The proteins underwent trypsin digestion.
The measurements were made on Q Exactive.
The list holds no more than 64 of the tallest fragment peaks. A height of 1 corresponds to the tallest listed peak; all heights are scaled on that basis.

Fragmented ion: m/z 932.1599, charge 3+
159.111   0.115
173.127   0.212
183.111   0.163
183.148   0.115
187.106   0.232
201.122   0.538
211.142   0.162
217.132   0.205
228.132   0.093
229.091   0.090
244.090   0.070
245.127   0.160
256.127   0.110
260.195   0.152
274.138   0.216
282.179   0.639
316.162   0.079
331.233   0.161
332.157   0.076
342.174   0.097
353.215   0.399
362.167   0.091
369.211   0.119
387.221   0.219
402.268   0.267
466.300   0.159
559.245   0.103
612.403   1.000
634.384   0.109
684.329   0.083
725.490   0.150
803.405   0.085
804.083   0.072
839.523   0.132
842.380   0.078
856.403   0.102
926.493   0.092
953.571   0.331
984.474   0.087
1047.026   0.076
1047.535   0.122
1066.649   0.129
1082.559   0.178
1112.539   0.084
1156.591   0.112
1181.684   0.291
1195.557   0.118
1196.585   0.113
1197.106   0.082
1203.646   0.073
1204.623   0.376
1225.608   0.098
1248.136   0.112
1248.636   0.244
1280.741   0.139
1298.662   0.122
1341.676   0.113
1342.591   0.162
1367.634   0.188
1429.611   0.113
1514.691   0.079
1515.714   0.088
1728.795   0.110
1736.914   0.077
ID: ISVSPFANEIDTAFVDINNIPIAAIK, carrying a sodium ion in place of a proton (+21.982 Da) at an undetermined site, 0.90
Measured neutral mass: 2793.458 Da
Annotation:
int. SV-CO	159.111
a2+	173.127
b2-H2O+	183.111
int. IP-CO	183.148
int. SV	187.106
b2+	201.122
int. IP	211.142
int. PF-CO	217.132
int. IN	228.132
int. NN	229.091
int. NE	244.090
int. PF	245.127
int. SVS-H2O	256.127
y2+	260.195
int. SVS	274.138
b3-H2O+	282.179
int. PFA	316.162
y3+	331.233
int. SPF	332.157
int. INN	342.174
int. PIAA	353.215
int. FVD	362.167
b4-H2O+	369.211
b4+	387.221
y4+	402.268
int. PIAAI	466.300
int. PFANE	559.245
y6+	612.403
y7+	725.490
y8+	839.523
y9+	953.571
y19++	1047.026
y19++ isotope	1047.535
y10+	1066.649
y20++	1082.559
y11+	1181.684
b11+	1195.557
y22++	1204.623
y23++	1248.136
y23++ isotope	1248.636
y12+	1280.741
b13+	1367.634
b14+	1514.691
b16+	1728.795
y16+	1736.914